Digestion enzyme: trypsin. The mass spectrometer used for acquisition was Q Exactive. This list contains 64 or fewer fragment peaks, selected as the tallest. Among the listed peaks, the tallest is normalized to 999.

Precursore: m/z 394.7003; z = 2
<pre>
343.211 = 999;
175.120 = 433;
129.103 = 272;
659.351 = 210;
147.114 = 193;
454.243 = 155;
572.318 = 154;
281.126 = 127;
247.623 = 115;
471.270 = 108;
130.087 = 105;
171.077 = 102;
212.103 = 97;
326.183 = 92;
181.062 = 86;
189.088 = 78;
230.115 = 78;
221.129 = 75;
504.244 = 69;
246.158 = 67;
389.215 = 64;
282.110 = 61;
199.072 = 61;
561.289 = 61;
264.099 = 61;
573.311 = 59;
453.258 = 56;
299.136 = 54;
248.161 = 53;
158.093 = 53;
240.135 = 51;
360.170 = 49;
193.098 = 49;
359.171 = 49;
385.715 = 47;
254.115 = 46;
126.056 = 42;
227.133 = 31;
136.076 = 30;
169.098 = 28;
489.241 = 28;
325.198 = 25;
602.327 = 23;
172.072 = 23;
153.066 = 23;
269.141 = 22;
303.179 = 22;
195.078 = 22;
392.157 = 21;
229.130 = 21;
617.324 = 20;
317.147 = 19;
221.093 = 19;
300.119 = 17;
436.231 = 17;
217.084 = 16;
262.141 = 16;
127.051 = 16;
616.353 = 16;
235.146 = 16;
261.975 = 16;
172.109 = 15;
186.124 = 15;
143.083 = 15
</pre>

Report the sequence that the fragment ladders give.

Precursor m/z = 394.7003, charge = 2+, neutral mass = 787.386 Da.

The y ladder begins at 19.018 (water plus a proton) and is read from the C-terminus:
y1 175.120: +156.102 = R
y2 246.158: +71.038 = A
y3 343.211: +97.053 = P
y4 471.270: +128.059 = Q
y5 572.318: +101.048 = T
y6 659.351: +87.033 = S
Intact peptide (MH+) less the final y ion: 129.04 = E

The matched peptide reads ESTQPAR and has a calculated mass of 787.382 Da.

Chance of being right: 99%
Fragment ions: 158.09 (y1-NH3); 169.10 (int. PA); 175.12 (y1); 189.09 (a2); 199.07 (b2-H2O); 212.10 (int. TQ-H2O); 217.08 (b2); 229.13 (y2-NH3); 230.12 (int. TQ); 246.16 (y2); 299.14 (int. STQ-H2O); 300.12 (b3-H2O); 317.15 (int. STQ); 325.20 (y3-H2O); 326.18 (y3-NH3); 343.21 (y3); 453.26 (y4-H2O); 454.24 (y4-NH3); 471.27 (y4); 572.32 (y5); 659.35 (y6)